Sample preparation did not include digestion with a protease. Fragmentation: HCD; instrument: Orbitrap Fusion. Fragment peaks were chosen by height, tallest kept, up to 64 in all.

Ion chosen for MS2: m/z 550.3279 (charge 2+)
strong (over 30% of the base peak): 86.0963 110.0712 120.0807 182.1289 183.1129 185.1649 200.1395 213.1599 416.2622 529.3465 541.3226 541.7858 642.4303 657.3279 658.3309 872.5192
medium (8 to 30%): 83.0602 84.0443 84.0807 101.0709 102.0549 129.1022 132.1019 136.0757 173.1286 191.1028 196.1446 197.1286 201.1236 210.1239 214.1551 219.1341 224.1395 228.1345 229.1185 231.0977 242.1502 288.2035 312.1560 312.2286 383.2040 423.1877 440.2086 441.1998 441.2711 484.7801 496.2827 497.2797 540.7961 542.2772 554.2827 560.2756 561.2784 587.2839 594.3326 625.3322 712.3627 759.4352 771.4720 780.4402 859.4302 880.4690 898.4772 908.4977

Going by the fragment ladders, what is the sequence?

Given a precursor m/z of 550.3279 and a charge of 2+, the neutral mass equals 1098.641 Da.

We read the y series from the C-terminus, starting from water plus a proton (19.018):
y1 132.1019: +113.0841 = L/I
y2 288.2035: +156.1016 = R
y3 416.2622: +128.0587 = Q
y4 529.3465: +113.0843 = L/I
y5 642.4303: +113.0838 = L/I
y6 771.4720: +129.0417 = E
y7 872.5192: +101.0472 = T
Intact peptide (MH+) less the final y ion: 227.13 = possibly A + R, or L/I + N, or Q + V

That gives [gap 227.13]TELLQRL; these steps do not settle the rest. Each L may be isoleucine.

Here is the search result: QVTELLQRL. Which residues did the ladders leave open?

227.13 Da is QV, whose residues add up to 227.127.
Peptide mass: 1098.640 Da (calculated).

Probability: 0.99
Peak identities: 84.0443 -> Imm-E-H2O, 86.0963 -> Imm-L/I, 101.0709 -> a1, 102.0549 -> Imm-E, 132.1019 -> y1, 200.1395 -> a2, 210.1239 -> b2-H2O, 228.1345 -> b2, 288.2035 -> y2, 312.1560 -> b3-NH3, 416.2622 -> y3, 441.1998 -> b4-NH3, 484.7801 -> b8^2+, 529.3465 -> y4, 541.3226 -> precursor-H2O^2+, 554.2827 -> b5-NH3, 642.4303 -> y5, 771.4720 -> y6, 872.5192 -> y7
Looks chimeric with: QLFSEIHNL (2+, m/z 550.79): 242.1502 -> b2, 383.2040 -> y3, 625.3322 -> y5, 712.3627 -> y6, 859.4302 -> y7